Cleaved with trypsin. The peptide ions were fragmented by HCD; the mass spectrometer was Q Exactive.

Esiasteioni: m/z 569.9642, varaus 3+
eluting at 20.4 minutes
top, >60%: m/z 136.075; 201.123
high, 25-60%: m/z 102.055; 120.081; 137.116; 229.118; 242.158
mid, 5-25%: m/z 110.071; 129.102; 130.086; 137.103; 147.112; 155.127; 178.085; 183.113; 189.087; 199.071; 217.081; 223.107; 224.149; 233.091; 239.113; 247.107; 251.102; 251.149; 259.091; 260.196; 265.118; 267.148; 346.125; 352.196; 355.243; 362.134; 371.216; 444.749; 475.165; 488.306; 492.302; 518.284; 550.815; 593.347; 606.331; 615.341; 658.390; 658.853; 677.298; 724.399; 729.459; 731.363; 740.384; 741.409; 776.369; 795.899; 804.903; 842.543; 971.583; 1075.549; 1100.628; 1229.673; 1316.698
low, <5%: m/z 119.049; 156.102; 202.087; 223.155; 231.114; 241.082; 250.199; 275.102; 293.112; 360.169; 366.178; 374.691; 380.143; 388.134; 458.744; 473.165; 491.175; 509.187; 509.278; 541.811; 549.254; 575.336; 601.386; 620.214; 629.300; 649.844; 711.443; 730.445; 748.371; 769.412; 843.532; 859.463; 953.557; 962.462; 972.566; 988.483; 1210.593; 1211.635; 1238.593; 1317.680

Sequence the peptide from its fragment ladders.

The precursor ion (m/z 569.9642, charge 3+) has a neutral mass of 1706.871 Da.

With water plus a proton (19.018) as the starting point, the y ladder from the C-terminus reads:
y1 155.127: +136.109 = K(+8.01)
y2 242.158: +87.031 = S
y3 355.243: +113.085 = L/I
y4 492.302: +137.059 = H
y5 593.347: +101.045 = T
y6 729.459: +136.112 = K(+8.01)
y7 842.543: +113.084 = L/I
y8 971.583: +129.040 = E
y9 1100.628: +129.045 = E
y10 1229.673: +129.045 = E
y11 1316.698: +87.025 = S
Step from the last y ion to MH+: 391.18 = an open gap

Combined: [391.18 Da]SEEELK(+8)THLSK(+8). These steps give only the mass of each gap. Each L may be isoleucine.

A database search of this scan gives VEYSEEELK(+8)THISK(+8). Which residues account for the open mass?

- VEY: calculated 391.174, observed 391.18
Its calculated mass is 1706.870 Da, and the precursor gives 1706.871.

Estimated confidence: 99%
Assigned peaks:
102.055 imm(E)
110.071 imm(H)
136.075 imm(Y)
137.116 y1-H2O
155.127 y1
189.087 int. SE-CO
199.071 int. SE-H2O
201.123 a2
217.081 int. SE
223.107 int. YS-CO
223.155 int. HI-CO
224.149 y2-H2O
229.118 b2
233.091 int. YS-H2O
239.113 int. TH
241.082 int. EE-H2O
242.158 y2
250.199 int. LK(+8)
251.102 int. YS
251.149 int. HI
259.091 int. EE
265.118 int. EY-CO
275.102 int. EY-H2O
293.112 int. EY
346.125 int. SEE
352.196 int. THI
355.243 y3
362.134 int. EYS-H2O
380.143 int. EYS
388.134 int. EEE
475.165 int. SEEE
488.306 int. LK(+8)TH
492.302 y4
509.187 int. EYSE
541.811 y9-H2O^2+
550.815 y9^2+
575.336 y5-H2O
593.347 y5
606.331 y10-H2O^2+
615.341 y10^2+
649.844 y11-H2O^2+
658.853 y11^2+
711.443 y6-H2O
729.459 y6
740.384 y12^2+
795.899 y13-H2O^2+
804.903 y13^2+
842.543 y7
971.583 y8
1100.628 y9
1229.673 y10
1316.698 y11